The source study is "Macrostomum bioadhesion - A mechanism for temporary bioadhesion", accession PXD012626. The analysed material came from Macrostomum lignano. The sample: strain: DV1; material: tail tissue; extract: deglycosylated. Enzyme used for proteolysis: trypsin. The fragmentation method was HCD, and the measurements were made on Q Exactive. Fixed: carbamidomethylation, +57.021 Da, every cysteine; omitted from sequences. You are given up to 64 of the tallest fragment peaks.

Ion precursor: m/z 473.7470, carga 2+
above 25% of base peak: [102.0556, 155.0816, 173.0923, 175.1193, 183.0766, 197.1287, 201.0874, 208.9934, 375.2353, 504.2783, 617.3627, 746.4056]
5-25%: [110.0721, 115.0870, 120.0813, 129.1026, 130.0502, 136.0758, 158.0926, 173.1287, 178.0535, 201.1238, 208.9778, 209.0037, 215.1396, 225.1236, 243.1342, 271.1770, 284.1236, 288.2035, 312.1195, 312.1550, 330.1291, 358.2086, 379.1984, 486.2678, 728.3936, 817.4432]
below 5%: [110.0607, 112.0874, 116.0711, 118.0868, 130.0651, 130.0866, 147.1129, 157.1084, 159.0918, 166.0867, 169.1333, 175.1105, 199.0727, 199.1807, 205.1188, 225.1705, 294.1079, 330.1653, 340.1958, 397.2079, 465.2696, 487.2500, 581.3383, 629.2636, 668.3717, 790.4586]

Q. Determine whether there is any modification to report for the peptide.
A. Nope.

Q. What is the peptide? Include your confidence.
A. EAELESLR, 99%

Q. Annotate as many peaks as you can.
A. 175.1193 -> y1, 288.2035 -> y2, 375.2353 -> y3, 504.2783 -> y4, 617.3627 -> y5, 746.4056 -> y6, 817.4432 -> y7, 201.0874 -> b2, 330.1291 -> b3, 157.1084 -> y1-H2O, 158.0926 -> y1-NH3, 271.1770 -> y2-NH3, 358.2086 -> y3-NH3, 486.2678 -> y4-H2O, 487.2500 -> y4-NH3, 728.3936 -> y6-H2O, 183.0766 -> b2-H2O, 312.1195 -> b3-H2O, 102.0556 -> a1, 173.0923 -> a2, 173.1287 -> internal SL-CO, 201.1238 -> internal SL, 215.1396 -> internal EL-CO, 225.1236 -> internal EL-H2O, 243.1342 -> internal EL, 312.1550 -> internal LES-H2O, 330.1653 -> internal LES, 112.0874 -> immonium R-NH3

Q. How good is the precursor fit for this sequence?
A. That is an error of +2.9 ppm, since the calculated m/z is 473.7456.

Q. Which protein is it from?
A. Uncharacterized protein (BOX15_Mlig010720g2, A0A267EM05), residues 523 to 530; it is shared, with other genes numbering 3.

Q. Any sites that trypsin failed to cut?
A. Count: 0.